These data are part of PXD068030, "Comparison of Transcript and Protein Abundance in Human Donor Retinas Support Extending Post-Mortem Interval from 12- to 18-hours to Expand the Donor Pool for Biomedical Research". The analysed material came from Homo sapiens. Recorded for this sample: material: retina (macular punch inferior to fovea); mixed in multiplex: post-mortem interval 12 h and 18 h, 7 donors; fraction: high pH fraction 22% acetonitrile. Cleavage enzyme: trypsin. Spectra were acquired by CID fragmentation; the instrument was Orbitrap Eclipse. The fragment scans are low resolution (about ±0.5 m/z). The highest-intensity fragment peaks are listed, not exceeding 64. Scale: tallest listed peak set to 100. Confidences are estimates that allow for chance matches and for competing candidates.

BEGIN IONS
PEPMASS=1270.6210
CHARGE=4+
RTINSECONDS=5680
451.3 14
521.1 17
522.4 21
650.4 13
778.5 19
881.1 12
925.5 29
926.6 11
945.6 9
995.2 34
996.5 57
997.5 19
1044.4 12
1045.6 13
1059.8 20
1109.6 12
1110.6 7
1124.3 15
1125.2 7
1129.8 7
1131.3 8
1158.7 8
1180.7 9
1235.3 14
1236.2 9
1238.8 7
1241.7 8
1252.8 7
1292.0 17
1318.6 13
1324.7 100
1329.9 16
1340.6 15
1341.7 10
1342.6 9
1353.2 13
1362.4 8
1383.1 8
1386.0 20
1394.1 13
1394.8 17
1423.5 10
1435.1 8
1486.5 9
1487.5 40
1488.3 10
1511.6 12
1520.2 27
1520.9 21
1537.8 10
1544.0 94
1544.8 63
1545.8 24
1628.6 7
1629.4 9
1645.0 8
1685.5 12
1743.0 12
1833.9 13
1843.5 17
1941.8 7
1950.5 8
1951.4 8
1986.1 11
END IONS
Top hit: (tmtpro)-K(tmtpro)APEPEEEIEEVEES(ph)EDEGEDPALDSLSQAIAFQQAK(tmtpro)
Confidence: probable
Calculated mass: 5078.4478 Da; Error: +1.4 ppm; Matched intensity: 48%; Bond coverage: 18 of 36; Protein match: Zinc finger CCHC-type and RNA-binding motif-containing protein 1 (ZCRB1, Q8TBF4); Location: 141-177; Protein's organism: Homo sapiens; Measured neutral mass: 5078.455 Da; Order not shown by the fragments: K1-E10, S15-D17, G19-E20, D21-A23, D25-Q29
Matched peaks:
1324.7  y(22)-18(2+)
996.5  y(6)
1487.5  b(20)(2+)
995.2  b(12)(2+)
925.5  y(5)
522.4  y(2)
1059.8  b(13)(2+)
778.5  y(4)
997.5  y(6)+i
1329.9  b(17)(2+)
1124.3  b(14)(2+)
451.3  y(1)
1394.1  b(18)(2+)
650.4  y(3)
1833.9  b(27)-18(2+)
1743.0  b(25)(2+) or b(10)-18
1109.6  y(7)
1685.5  b(24)(2+)
881.1  b(10)(2+)
1986.1  b(30)(2+)
926.6  y(5)+i
1180.7  y(8)
945.6  b(11)(2+)
1158.7  b(15)-98(2+)
1950.5  b(29)(2+)
1110.6  y(7)+i
1628.6  b(23)(2+)